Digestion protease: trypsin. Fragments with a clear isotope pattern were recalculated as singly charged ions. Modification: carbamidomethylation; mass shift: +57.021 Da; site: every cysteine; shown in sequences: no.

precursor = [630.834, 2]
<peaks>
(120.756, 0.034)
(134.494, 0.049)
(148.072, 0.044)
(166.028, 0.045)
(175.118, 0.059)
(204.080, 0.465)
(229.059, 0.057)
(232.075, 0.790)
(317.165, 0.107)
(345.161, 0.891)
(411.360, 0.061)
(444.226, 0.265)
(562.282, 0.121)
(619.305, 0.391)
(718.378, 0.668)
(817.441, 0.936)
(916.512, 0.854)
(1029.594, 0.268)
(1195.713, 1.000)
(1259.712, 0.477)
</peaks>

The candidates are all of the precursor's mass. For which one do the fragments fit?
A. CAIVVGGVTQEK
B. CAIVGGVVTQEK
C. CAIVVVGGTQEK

C.

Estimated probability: 0.99
Peak annotations: 817.441 y(8), 345.161 b(3), 916.512 y(9), 232.075 b(2), 718.378 y(7), 204.080 a(2), 619.305 y(6), 1029.594 y(10), 444.226 b(4), 562.282 y(5), 317.165 a(3)